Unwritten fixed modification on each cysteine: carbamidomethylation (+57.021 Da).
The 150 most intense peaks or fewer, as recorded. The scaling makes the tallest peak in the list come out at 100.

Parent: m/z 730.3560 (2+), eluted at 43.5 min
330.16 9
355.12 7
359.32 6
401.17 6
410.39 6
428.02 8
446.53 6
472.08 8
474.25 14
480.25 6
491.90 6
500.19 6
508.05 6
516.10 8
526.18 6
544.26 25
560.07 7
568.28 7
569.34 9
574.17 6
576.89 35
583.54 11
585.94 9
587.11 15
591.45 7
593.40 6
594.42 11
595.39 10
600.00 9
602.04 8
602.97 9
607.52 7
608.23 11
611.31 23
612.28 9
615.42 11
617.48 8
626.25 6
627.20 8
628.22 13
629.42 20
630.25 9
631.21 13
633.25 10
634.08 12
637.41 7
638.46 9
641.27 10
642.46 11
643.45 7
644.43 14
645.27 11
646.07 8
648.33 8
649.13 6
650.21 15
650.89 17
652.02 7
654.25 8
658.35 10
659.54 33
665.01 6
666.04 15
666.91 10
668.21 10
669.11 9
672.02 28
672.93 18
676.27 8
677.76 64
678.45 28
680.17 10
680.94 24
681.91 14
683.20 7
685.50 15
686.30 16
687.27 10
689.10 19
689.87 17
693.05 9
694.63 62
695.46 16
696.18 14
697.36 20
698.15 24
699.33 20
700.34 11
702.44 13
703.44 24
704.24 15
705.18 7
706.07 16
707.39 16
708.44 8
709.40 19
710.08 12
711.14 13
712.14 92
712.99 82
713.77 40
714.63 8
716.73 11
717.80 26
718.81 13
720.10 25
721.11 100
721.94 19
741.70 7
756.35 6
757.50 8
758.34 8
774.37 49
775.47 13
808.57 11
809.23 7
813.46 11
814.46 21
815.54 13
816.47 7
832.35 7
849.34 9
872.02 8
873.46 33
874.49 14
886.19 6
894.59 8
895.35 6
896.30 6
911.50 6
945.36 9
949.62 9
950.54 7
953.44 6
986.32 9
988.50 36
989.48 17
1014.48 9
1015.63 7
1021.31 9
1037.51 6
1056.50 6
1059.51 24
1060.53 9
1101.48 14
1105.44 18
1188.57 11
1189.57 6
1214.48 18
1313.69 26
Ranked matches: {"AAEEADVYHDLVK": "99%"}
Modifications: none | Molecular formula: C64H98N16O23 | Matched intensity: 26% | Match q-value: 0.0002 | Measured neutral mass: 1458.697 Da
Labelled peaks: 359.32: y3, 474.25: y4, 611.31: y5, 774.37: y6, 873.46: y7, 988.50: y8, 1059.51: y9, 1188.57: y10, 659.54: y11^2, 694.63: y12^2, 401.17: b4, 472.08: b5, 587.11: b6, 686.30: b7, 849.34: b8, 986.32: b9, 1101.48: b10, 1214.48: b11, 593.40: y5-H2O, 756.35: y6-H2O, 721.11: parent-H2O^2, 612.28: y5 iso1, 687.27: b7 iso1, 775.47: y6 iso1, 874.49: y7 iso1, 989.48: y8 iso1, 1060.53: y9 iso1, 1189.57: y10 iso1

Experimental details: Digestion of the proteins employed trypsin. MS2 fragmentation method: CID. Fragments were measured at unit resolution, so match them within 0.5 m/z.